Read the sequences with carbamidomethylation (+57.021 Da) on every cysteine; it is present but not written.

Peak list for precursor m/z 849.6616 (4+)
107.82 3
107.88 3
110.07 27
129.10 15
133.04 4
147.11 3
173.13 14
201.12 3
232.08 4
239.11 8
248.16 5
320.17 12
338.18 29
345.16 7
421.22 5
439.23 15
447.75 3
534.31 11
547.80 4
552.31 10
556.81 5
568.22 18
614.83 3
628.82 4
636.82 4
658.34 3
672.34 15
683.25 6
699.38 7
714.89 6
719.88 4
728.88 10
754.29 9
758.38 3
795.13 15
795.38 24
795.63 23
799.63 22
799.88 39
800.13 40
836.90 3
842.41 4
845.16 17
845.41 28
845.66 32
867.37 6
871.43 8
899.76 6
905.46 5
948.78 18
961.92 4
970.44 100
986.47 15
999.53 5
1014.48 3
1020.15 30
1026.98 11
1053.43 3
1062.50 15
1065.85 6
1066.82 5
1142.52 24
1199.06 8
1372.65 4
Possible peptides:
#1 SLHTLFGDKLCAIPNLRENYGELADCCTK (confidence 99%)
PTMs: only the fixed ones | Elemental formula: C145H231N41O47S3 | Precursor mass error: +1.9 ppm | Intensity explained: 86% | Protein: Albumin (Alb, P07724) | Protein's organism: Mus musculus
Matched peaks:
107.82 3 ?
107.88 3 ?
110.07 27 imm(H)
129.10 15 y1-H2O
133.04 4 imm(C(cam))
147.11 3 y1
173.13 14 a2
201.12 3 b2
232.08 4 internal-CA
239.11 8 internal-HT
248.16 5 y2
320.17 12 b3-H2O
338.18 29 b3
345.16 7 internal-LCA
421.22 5 b4-H2O
439.23 15 b4
447.75 3 ?
534.31 11 b5-H2O
547.80 4 b10-H2O²⁺
552.31 10 b5
556.81 5 b10²⁺
568.22 18 y4
614.83 3 ?
628.82 4 ?
636.82 4 b11²⁺
658.34 3 ?
672.34 15 b12²⁺
683.25 6 y5
699.38 7 b6
714.89 6 ?
719.88 4 b13-H2O²⁺
728.88 10 b13²⁺
754.29 9 y6
758.38 3 ?
795.13 15 ?
795.38 24 ?
795.63 23 ?
799.63 22 y27⁴⁺
799.88 39 y27⁴⁺ iso1
800.13 40 y27⁴⁺ iso2
836.90 3 ?
842.41 4 y21³⁺
845.16 17 parent-H2O⁴⁺
845.41 28 parent-NH3⁴⁺
845.66 32 parent-NH3⁴⁺ iso1
867.37 6 y7
871.43 8 b8
899.76 6 y23³⁺
905.46 5 ?
948.78 18 y24³⁺
961.92 4 y16-NH3²⁺
970.44 100 y16²⁺
986.47 15 y25³⁺
999.53 5 b9
1014.48 3 ?
1020.15 30 y26³⁺
1026.98 11 y17²⁺
1053.43 3 y9
1062.50 15 y18²⁺
1065.85 6 ?
1066.82 5 ?
1142.52 24 y19²⁺
1199.06 8 y20²⁺
1372.65 4 ?

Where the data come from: The sample was obtained from Mus musculus. Recorded for this sample: genotype: wild type; health: healthy. The digesting enzyme was trypsin. The mass spectrometer used was Q Exactive HF-X, with HCD as the fragmentation method.